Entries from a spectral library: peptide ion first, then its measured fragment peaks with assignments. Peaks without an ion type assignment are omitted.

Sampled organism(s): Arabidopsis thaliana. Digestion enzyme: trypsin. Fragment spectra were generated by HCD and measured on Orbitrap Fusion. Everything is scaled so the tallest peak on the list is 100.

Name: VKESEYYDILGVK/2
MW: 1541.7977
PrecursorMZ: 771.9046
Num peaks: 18
129.102 100 y1-H2O+
130.086 4 y1-NH3+
136.076 38 immonium Y
147.112 12 y1+
228.171 21 b2+
303.203 18 y3+
339.204 5 b3-H2O+
346.124 4 int ESE
357.214 14 b3+
416.287 14 y4+
529.373 10 y5+
644.401 7 y6+
807.458 5 y7+
808.467 6 y7+ isotope
970.529 7 y8+
1186.598 7 y10+
1298.641 13 y11-NH3+
1315.648 8 y11+
Confidence in the match: very high, 99%

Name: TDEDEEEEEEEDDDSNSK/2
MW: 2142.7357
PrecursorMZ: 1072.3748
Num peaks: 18
217.082 100 b2+
241.081 55 int EE-H2O
245.078 59 int DE
259.093 47 int EE
346.121 30 b3+
356.109 37 int EDE-H2O
374.119 28 int EDE
435.220 77 y4+
461.152 60 b4+
550.244 36 y5+
665.281 49 y6+
780.300 60 y7+
909.342 53 y8+
1038.381 48 y9+
1167.432 75 y10+
1296.456 46 y11+
1407.485 36 y12-H2O+
1425.510 35 y12+
Confidence in the match: very high, 99%

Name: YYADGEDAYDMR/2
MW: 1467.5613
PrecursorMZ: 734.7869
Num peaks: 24
136.075 100 immonium Y
158.092 2 y1-NH3+
159.076 3 int AD-CO
175.119 10 y1+
187.070 2 int AD
207.113 7 int YA-CO
235.108 4 int YA
299.139 99 a2+
302.100 2 int DGE
306.159 57 y2+
327.134 27 b2+
350.135 5 int YAD
398.172 3 b3+
421.183 3 y3+
513.202 2 b4+
584.250 6 y4+
655.286 30 y5+
770.312 16 y6+
899.359 6 y7+
956.377 46 y8+
1071.401 40 y9+
1124.435 5 y10-H2O+
1142.438 73 y10+
1305.506 10 y11+
Confidence in the match: very high, 99%

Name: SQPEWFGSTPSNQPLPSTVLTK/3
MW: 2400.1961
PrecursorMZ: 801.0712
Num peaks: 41
129.102 4 y1-H2O+
147.113 5 y1+
159.092 4 immonium W
183.149 17 int PL-CO
185.093 5 int PS
199.107 6 int TP
211.144 8 int PL
216.098 30 b2+
227.103 27 int PE
243.109 5 int NQ
248.161 9 y2+
268.130 7 int STP-H2O
281.125 5 int PSN-H2O
286.140 4 int STP
299.135 8 int PSN
361.245 10 y3+
373.227 9 y7++
385.205 8 int PSTV
413.183 23 int PEW
427.194 19 int PSNQ
442.194 4 b4+
498.293 8 int PSTVL
560.249 8 int PEWF
561.361 5 y5+
595.345 5 int PLPSTV
599.342 4 y11++
610.263 4 b5-H2O+
617.273 7 int PEWFG
628.273 7 b5+
648.392 4 y6+
682.876 5 y13-NH3++
691.388 11 y13++
704.305 5 int PEWFGS
727.438 5 y7-H2O+
745.445 81 y7+
775.346 3 b6+
858.529 5 y8+
955.581 100 y9+
1066.615 9 y10-NH3+
1381.760 7 y13+
1382.763 7 y13+ isotope
Confidence in the match: very high, 99%